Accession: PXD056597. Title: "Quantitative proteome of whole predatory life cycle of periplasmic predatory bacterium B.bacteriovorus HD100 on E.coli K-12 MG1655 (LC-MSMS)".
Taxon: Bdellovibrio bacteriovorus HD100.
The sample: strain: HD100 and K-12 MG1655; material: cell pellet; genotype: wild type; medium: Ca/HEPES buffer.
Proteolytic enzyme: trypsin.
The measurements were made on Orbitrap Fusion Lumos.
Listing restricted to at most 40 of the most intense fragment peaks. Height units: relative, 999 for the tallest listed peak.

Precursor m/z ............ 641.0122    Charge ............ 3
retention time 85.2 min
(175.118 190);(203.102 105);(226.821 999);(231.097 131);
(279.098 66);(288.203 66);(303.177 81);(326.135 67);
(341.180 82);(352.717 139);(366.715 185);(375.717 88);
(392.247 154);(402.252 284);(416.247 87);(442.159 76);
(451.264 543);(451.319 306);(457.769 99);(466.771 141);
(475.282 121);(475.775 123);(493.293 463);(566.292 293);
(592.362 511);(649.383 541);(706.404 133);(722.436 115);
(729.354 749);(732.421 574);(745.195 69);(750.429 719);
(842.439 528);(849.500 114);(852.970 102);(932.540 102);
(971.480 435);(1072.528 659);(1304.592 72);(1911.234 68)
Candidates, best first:
1) [+304.2071]-STVGTVTEIYDYLR (99%)
PTMs: a TMTpro tag on the N-terminus
Formula: C80[13C]7H138N18[15N]2O28
Precursor mass error: -0.9 ppm
Explained intensity: 70%
Bonds covered: 13 of 13
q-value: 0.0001
Precursor neutral mass: 1920.015 Da
Residues whose order the peaks leave open: none
Interpreted peaks: 175.12: y1, 203.10: internal TE-28, 231.10: internal TE, 279.10: internal YD, 288.20: y2, 392.25: b1, 442.16: internal YDY, 451.26: y3, 475.28: b2-18, 493.29: b2, 566.29: y4, 592.36: b3, 649.38: b4, 722.44: a5, 729.35: y5, 732.42: b5-18, 750.43: b5, 842.44: y6, 849.50: b6, 932.54: b7-18, 971.48: y7, 1072.53: y8